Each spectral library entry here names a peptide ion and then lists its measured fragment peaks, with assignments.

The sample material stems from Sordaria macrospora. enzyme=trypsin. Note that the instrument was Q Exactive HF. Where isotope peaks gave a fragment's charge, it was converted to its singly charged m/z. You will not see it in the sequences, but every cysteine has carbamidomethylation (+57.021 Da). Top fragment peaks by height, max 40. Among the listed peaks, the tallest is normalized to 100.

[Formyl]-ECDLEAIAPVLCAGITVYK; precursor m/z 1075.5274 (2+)
546.187 ... 100 = b4
433.103 ... 99 = b3
675.230 ... 97 = b5
1220.674 ... 80 = y11
1291.705 ... 58 = y12
746.266 ... 53 = b6
342.092 ... 37
415.093 ... 28 = b3-H2O
518.193 ... 26 = a4
376.151 ... 24
657.306 ... 21
231.098 ... 21
314.172 ... 16 = internal LEA
318.076 ... 16 = b2
243.135 ... 15 = internal LE
276.065 ... 15 = internal CD
175.119 ... 9
510.300 ... 9
310.176 ... 8 = y2
305.123 ... 8
1538.518 ... 8
911.471 ... 6 = y8
268.167 ... 6 = internal APV
680.398 ... 6 = y6
1024.553 ... 6 = y9
358.164 ... 6 = internal DLE
1405.794 ... 6
598.299 ... 6 = internal PVLCAG
711.387 ... 5
169.134 ... 5 = internal PV-CO
859.354 ... 5 = b7
528.184 ... 5
683.390 ... 5
1253.262 ... 5
197.130 ... 5 = internal PV
1475.820 ... 5 = y14
428.264 ... 4
493.207 ... 4
1538.934 ... 4
310.213 ... 4 = internal PVL
Certainty: 0.90